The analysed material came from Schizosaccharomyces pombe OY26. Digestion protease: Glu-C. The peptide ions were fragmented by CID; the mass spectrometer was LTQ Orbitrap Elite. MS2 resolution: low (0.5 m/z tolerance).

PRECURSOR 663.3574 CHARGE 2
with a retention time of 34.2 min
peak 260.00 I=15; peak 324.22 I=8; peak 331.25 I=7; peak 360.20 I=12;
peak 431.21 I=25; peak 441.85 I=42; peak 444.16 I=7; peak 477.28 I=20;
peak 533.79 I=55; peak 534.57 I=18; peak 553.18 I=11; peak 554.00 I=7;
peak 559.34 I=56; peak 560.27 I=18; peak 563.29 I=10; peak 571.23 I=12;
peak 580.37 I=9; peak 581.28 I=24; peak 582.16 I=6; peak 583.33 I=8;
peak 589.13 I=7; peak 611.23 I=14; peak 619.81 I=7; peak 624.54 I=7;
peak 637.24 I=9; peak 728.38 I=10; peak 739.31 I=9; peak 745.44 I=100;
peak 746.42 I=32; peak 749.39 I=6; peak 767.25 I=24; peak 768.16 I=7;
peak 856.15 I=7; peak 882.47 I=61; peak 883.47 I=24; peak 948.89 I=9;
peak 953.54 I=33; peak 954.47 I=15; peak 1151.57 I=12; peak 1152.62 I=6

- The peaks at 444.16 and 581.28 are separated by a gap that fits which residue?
  They sit 137.12 apart, and that matches histidine (H) (residue mass 137.06).

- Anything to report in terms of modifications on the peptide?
  No, there is none to report.

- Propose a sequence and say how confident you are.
  SGDIAHWKAGKR
How sure: confident, 99%

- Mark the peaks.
  260.00 b(3) | 360.20 y(3) | 431.21 y(4) | 441.85 y(7)²⁺ | 444.16 b(5) | 477.28 y(8)²⁺ | 533.79 y(9)²⁺ | 559.34 y(5) | 560.27 y(5) M+1 | 563.29 b(6)-H2O | 581.28 b(6) | 582.16 b(6) M+1 | 619.81 y(11)²⁺ | 728.38 y(6)-NH3 | 739.31 a(7) | 745.44 y(6) | 746.42 y(6) M+1 | 749.39 b(7)-H2O | 767.25 b(7) | 768.16 b(7) M+1 | 882.47 y(7) | 883.47 y(7) M+1 | 953.54 y(8) | 954.47 y(8) M+1 | 1151.57 b(11) | 1152.62 b(11) M+1